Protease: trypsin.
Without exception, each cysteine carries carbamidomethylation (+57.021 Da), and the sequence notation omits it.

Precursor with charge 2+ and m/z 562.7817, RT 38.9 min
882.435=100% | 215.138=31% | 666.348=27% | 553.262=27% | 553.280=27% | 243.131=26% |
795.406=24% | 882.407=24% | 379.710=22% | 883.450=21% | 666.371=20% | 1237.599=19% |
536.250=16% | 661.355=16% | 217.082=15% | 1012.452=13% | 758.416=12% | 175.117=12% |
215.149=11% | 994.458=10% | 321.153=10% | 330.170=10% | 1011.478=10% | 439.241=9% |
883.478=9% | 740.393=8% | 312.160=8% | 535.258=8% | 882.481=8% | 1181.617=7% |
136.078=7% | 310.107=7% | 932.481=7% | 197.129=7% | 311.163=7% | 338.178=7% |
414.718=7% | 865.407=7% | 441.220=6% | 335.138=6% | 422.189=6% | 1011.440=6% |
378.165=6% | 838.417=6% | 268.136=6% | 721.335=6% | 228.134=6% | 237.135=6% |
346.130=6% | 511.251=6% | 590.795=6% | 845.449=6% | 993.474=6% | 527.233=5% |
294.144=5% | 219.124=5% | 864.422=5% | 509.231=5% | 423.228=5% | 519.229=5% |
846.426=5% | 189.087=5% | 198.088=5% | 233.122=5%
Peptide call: LESEINTYR (prob. 99%)
PTMs: none
Molecular formula: C48H77N13O18
Monoisotopic mass: 1123.5510 Da
Share of listed intensity explained: 50%
Neutral mass: 1123.549 Da
Order not fixed by the main ion series: N6-T7
Explained peaks: 882.435 (y7); 215.138 (a2); 666.348 (y5); 553.280 (y4); 243.131 (b2); 795.406 (y6); 536.250 (y4-NH3); 217.082 (int(ES)); 175.117 (y1); 994.458 (y8-NH3); 321.153 (y2-NH3); 330.170 (b3); 1011.478 (y8); 312.160 (b3-H2O); 535.258 (y4-H2O); 136.078 (immonium Y); 338.178 (y2); 865.407 (y7-NH3); 268.136 (y4-H2O++); 228.134 (int(IN)); 993.474 (y8-H2O); 864.422 (y7-H2O); 189.087 (int(ES-CO))